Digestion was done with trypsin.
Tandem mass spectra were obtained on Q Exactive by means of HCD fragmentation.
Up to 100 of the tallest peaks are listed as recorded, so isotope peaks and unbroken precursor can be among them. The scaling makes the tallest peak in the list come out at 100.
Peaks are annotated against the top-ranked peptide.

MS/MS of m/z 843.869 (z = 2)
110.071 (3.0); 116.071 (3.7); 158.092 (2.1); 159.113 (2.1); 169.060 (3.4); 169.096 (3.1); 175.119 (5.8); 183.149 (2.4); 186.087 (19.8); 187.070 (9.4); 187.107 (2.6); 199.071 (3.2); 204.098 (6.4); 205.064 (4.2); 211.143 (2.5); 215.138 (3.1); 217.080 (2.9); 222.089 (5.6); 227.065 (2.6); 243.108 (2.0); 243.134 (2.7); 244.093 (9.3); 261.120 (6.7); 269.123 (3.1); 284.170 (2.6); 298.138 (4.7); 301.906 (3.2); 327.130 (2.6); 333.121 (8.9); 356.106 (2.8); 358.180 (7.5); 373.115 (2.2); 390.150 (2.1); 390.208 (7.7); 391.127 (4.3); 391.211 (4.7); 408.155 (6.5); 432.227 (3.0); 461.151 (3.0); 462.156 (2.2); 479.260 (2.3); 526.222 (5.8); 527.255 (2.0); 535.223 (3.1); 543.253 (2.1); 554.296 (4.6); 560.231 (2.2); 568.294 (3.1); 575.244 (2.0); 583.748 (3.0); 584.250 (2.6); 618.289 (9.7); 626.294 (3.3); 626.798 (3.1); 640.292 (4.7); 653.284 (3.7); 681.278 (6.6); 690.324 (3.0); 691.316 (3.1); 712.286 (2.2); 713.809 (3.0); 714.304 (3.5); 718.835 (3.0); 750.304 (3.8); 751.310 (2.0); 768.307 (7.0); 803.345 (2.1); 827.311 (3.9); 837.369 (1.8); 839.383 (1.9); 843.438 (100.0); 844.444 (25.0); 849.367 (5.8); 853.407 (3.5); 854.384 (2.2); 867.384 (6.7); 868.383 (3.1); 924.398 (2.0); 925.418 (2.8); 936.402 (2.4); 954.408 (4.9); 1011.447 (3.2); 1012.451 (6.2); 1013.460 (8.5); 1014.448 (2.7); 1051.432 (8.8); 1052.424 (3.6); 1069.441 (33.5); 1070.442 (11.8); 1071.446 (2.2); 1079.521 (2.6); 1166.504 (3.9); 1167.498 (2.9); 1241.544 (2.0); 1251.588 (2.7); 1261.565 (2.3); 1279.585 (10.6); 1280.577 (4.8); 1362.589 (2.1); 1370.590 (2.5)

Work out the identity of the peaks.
[(1069.441, "b10+"), (186.087, "y2-H2O+"), (1070.442, "b10+ iso1"), (1279.585, "b12+"), (618.289, "y6+"), (187.070, "y2-NH3+"), (244.093, "y3-NH3+"), (333.121, "int. M[+15.9949]GQ"), (1051.432, "b10-H2O+"), (358.180, "int. PLM[+15.9949]"), (768.307, "b7+"), (867.384, "b8+"), (261.120, "y3+"), (681.278, "b6+"), (408.155, "y4+"), (204.098, "y2+"), (849.367, "b8-H2O+"), (526.222, "b5-H2O+"), (954.408, "b9+"), (640.292, "b12++"), (554.296, "y6-CH4SO+"), (391.127, "y4-NH3+"), (205.064, "int. M[+15.9949]G"), (1166.504, "b11+"), (750.304, "b7-H2O+"), (653.284, "a6+"), (714.304, "y14-NH3++"), (215.138, "a2+"), (868.383, "b8+ iso1"), (169.096, "int. SV-H2O"), (535.223, "b10++"), (110.071, "imm. H"), (583.748, "b11++"), (713.809, "b13++"), (1167.498, "b11+ iso1"), (1251.588, "a12+"), (243.134, "b2+"), (584.250, "b11++ iso1"), (187.107, "int. SV"), (211.143, "int. PL"), (183.149, "int. PL-CO"), (936.402, "b9-H2O+"), (1261.565, "b12-H2O+"), (1071.446, "b10+ iso2"), (159.113, "int. SV-CO"), (243.108, "y3-H2O+"), (751.310, "b7-H2O+ iso1"), (839.383, "a8+")]

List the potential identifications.
LEDGEHSVSDPLM[+15.9949]GQG (confidence 0.99)

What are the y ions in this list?
y2, y3, y4 and y6.

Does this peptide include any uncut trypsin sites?
No missed cleavages.

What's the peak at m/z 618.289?
m/z 618.289 is due to y6+, that is, the last 6 residues (PLMGQG), charge 1+.